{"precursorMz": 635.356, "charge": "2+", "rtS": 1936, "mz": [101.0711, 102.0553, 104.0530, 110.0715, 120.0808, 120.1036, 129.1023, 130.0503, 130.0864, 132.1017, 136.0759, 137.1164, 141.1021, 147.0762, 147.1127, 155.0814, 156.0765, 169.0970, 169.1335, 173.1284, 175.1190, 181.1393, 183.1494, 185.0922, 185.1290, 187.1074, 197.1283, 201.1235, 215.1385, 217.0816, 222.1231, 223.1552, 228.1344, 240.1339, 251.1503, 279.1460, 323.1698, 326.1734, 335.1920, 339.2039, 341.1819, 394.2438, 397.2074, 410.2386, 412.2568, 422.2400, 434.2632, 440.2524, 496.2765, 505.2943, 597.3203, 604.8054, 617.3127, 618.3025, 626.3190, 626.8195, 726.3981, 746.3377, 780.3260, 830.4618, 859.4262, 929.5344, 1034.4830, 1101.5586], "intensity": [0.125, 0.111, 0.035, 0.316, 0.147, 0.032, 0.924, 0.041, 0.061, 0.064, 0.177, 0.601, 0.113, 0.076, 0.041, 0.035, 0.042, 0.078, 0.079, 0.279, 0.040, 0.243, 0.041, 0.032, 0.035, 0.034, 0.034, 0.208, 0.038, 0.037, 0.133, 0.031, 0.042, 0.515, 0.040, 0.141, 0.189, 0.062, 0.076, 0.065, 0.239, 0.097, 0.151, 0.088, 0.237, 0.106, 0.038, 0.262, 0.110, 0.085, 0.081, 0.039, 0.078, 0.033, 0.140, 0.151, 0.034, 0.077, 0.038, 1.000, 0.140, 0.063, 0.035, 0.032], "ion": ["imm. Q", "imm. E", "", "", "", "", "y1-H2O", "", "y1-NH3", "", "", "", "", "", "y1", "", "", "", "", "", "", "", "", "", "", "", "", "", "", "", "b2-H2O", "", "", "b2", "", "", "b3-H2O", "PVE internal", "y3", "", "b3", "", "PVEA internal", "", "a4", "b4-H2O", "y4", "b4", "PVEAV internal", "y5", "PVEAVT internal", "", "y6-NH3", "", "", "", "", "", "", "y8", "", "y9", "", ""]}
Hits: {"[-17.0265]-QKTVPVEAVTSK": "firm, 99%"}
Intensity explained: 53% | Source protein: Src substrate cortactin (CTTN, Q14247) | Residues: 335-346 | Neutral mass: 1268.697 Da | Stretches of unproven order: Q1-K2, P5-E7, T10-S11

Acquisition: Sample from Homo sapiens. The fragmentation method was HCD.